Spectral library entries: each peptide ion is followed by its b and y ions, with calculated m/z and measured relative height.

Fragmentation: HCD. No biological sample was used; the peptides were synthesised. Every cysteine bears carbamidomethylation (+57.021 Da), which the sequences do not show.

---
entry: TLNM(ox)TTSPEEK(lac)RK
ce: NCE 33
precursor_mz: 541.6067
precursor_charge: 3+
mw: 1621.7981
peaks:
  147.113: 120  # y1
  215.139: 507  # b2
  252.169: 48  # y3 2+
  303.214: 43  # y2
  316.690: 43  # y4 2+
  329.182: 64  # b3
  381.211: 50  # y5 2+
  429.738: 620  # y6 2+
  473.254: 350  # y7 2+
  503.330: 137  # y3
  523.777: 377  # y8 2+
  574.301: 469  # y9 2+
  632.373: 168  # y4
  647.819: 314  # y10 2+
  678.313: 85  # b6
  704.840: 979  # y11 2+
  761.415: 133  # y5
  858.468: 999  # y6
  945.500: 585  # y7
  1046.548: 432  # y8
  1147.595: 399  # y9

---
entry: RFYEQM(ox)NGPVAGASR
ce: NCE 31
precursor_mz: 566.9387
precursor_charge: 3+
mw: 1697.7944
peaks:
  175.119: 173  # y1
  262.151: 46  # y2
  298.645: 43  # b4 2+
  304.177: 106  # b2
  329.188: 146  # y7 2+
  333.188: 27  # y3
  357.698: 16  # y8 2+
  362.674: 102  # b5 2+
  390.210: 650  # y4
  436.192: 151  # b6 2+
  461.247: 999  # y5
  467.240: 259  # b3
  488.237: 34  # y10 2+
  493.213: 50  # b7 2+
  521.724: 248  # b8 2+
  560.315: 301  # y6
  570.251: 13  # b9 2+
  596.283: 281  # b4
  657.368: 590  # y7
  698.320: 11  # y13 2+
  714.389: 189  # y8
  724.341: 346  # b5
  828.432: 201  # y9
  871.377: 110  # b6
  975.468: 29  # y10
  985.420: 82  # b7
  1042.441: 105  # b8
  1238.562: 6  # b10

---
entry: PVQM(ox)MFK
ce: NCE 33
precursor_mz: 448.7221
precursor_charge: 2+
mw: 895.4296
peaks:
  147.113: 999  # y1
  197.128: 658  # b2
  294.181: 620  # y2
  325.187: 327  # b3
  425.222: 407  # y3
  472.222: 543  # b4
  572.257: 300  # y4
  603.263: 144  # b5
  700.316: 332  # y5
  799.384: 609  # y6

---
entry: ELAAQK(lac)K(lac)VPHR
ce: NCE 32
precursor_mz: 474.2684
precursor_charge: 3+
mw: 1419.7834
peaks:
  175.119: 539  # y1
  205.119: 71  # y3 2+
  243.134: 91  # b2
  254.653: 14  # y4 2+
  312.178: 113  # y2
  314.171: 26  # b3
  354.711: 17  # y5 2+
  385.208: 21  # b4
  409.231: 999  # y3
  454.769: 119  # y6 2+
  457.253: 67  # b7 2+
  508.299: 173  # y4
  518.799: 134  # y7 2+
  554.317: 163  # y8 2+
  555.314: 14  # b9 2+
  589.836: 33  # y9 2+
  708.415: 142  # y5
  908.531: 62  # y6
  1036.590: 12  # y7

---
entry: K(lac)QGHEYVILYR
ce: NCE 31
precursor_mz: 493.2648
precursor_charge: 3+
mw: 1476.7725
peaks:
  175.119: 476  # y1
  226.137: 53  # y3 2+
  262.135: 171  # b4 2+
  282.679: 30  # y4 2+
  326.656: 340  # b5 2+
  329.182: 113  # b2
  338.182: 418  # y2
  408.188: 370  # b6 2+
  451.266: 789  # y3
  457.722: 53  # b7 2+
  478.266: 45  # y7 2+
  523.262: 235  # b4
  546.795: 76  # y8 2+
  564.350: 999  # y4
  575.306: 81  # y9 2+
  639.336: 53  # y10 2+
  652.305: 258  # b5
  663.419: 455  # y5
  815.368: 293  # b6
  826.482: 292  # y6
  914.437: 221  # b7
  955.525: 179  # y7
  1027.521: 23  # b8

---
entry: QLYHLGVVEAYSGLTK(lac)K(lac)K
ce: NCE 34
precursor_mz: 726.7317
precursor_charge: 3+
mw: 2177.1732
peaks:
  147.113: 126  # y1
  242.150: 88  # b2
  324.700: 29  # y4 2+
  328.182: 53  # b5 2+
  347.229: 541  # y2
  356.692: 25  # b6 2+
  381.242: 37  # y5 2+
  405.213: 35  # b3
  406.227: 61  # b7 2+
  453.269: 47  # y7 2+
  455.761: 69  # b8 2+
  520.282: 172  # b9 2+
  534.800: 32  # y8 2+
  542.272: 66  # b4
  547.345: 413  # y3
  555.801: 67  # b10 2+
  637.332: 54  # b11 2+
  648.393: 640  # y4
  655.356: 107  # b5
  712.378: 109  # b6
  761.477: 177  # y5
  811.446: 522  # b7
  818.498: 759  # y6
  905.530: 999  # y7
  910.515: 215  # b8
  916.483: 95  # b16 2+
  1039.557: 256  # b9
  1068.594: 429  # y8
  1110.594: 375  # b10
  1139.631: 195  # y9
  1268.673: 55  # y10
  1273.658: 42  # b11

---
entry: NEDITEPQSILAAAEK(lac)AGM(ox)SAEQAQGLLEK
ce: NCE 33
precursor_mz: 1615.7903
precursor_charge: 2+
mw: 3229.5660
peaks:
  147.113: 130  # y1
  244.093: 694  # b2
  276.155: 164  # y2
  359.120: 999  # b3
  389.239: 258  # y3
  472.204: 332  # b4
  559.345: 721  # y5
  573.251: 251  # b5
  687.404: 339  # y6
  702.294: 217  # b6
  758.441: 305  # y7
  886.499: 330  # y8
  1015.542: 384  # y9
  1086.579: 209  # y10
  1173.611: 396  # y11
  1311.643: 134  # b12
  1377.668: 456  # y13
  1448.705: 282  # y14
  1648.821: 149  # y15
  1848.901: 138  # y17

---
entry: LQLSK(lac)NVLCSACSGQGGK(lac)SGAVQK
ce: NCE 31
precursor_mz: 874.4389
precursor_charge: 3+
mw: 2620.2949
peaks:
  138.089: 52  # y2 2+
  147.113: 518  # y1
  242.150: 493  # b2
  275.171: 346  # y2
  355.234: 179  # b3
  374.240: 179  # y3
  395.227: 21  # y7 2+
  428.250: 115  # b7 2+
  442.266: 16  # b4
  445.277: 23  # y4
  452.248: 17  # y9 2+
  484.792: 384  # b8 2+
  502.298: 353  # y5
  589.330: 415  # y6
  747.354: 21  # y15 2+
  756.425: 166  # b6
  789.446: 88  # y7
  846.468: 157  # y8
  855.493: 453  # b7
  903.489: 999  # y9
  968.578: 118  # b8
  1031.548: 247  # y10
  1088.569: 317  # y11
  1175.601: 221  # y12
  1190.583: 31  # y22 2+
  1286.677: 15  # b11
  1335.632: 9  # y13

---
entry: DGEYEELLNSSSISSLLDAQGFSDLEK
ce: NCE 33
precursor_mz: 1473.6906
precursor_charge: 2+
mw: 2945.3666
peaks:
  302.098: 547  # b3
  389.239: 125  # y3
  465.162: 249  # b4
  504.266: 188  # y4
  591.298: 491  # y5
  594.204: 245  # b5
  723.247: 405  # b6
  738.367: 134  # y6
  795.388: 999  # y7
  836.331: 462  # b7
  923.447: 252  # y8
  949.415: 217  # b8
  994.484: 915  # y9
  1109.511: 749  # y10
  1222.595: 393  # y11
  1335.679: 148  # y12
  1422.711: 311  # y13
  1509.743: 370  # y14
  1709.859: 164  # y16
  1796.891: 140  # y17

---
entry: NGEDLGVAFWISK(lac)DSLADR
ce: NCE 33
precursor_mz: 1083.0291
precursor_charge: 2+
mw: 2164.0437
peaks:
  175.119: 624  # y1
  361.183: 85  # y3
  474.267: 76  # y4
  561.299: 639  # y5
  676.326: 223  # y6
  876.442: 123  # y7
  963.474: 938  # y8
  1076.558: 766  # y9
  1262.638: 888  # y10
  1409.706: 691  # y11
  1480.743: 999  # y12
  1579.812: 133  # y13
  1636.833: 429  # y14

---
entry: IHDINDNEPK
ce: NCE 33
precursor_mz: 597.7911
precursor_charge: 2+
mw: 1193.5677
peaks:
  147.113: 999  # y1
  244.166: 135  # y2
  251.150: 142  # b2
  366.177: 217  # b3
  373.208: 153  # y3
  479.261: 193  # b4
  593.304: 182  # b5
  708.331: 173  # b6

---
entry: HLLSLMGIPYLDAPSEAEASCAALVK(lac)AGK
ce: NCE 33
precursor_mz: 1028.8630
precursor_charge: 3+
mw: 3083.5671
peaks:
  147.113: 51  # y1
  204.134: 157  # y2
  251.150: 138  # b2
  275.171: 277  # y3
  364.234: 56  # b3
  376.710: 11  # b7 2+
  433.252: 67  # b8 2+
  451.266: 54  # b4
  475.287: 563  # y4
  481.778: 35  # b9 2+
  564.350: 82  # b5
  574.356: 209  # y5
  677.365: 17  # b12 2+
  687.440: 144  # y6
  695.391: 124  # b6
  752.412: 422  # b7
  758.477: 161  # y7
  829.514: 134  # y8
  830.914: 18  # y16 2+
  865.496: 999  # b8
  962.549: 18  # b9
  969.487: 7  # b18 2+
  1125.613: 88  # b10
  1238.697: 52  # b11
  1353.724: 73  # b12
  1424.761: 220  # b13
  1737.888: 12  # b16

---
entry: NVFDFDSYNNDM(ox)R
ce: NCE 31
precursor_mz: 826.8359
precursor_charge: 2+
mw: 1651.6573
peaks:
  175.119: 846  # y1
  214.119: 999  # b2
  322.154: 284  # y2
  361.187: 310  # b3
  437.181: 100  # y3
  476.214: 14  # b4
  551.224: 213  # y4
  623.282: 39  # b5
  665.267: 223  # y5
  915.362: 213  # y7
  988.405: 44  # b8
  1030.389: 182  # y8
  1177.458: 170  # y9
  1292.485: 227  # y10
  1439.553: 175  # y11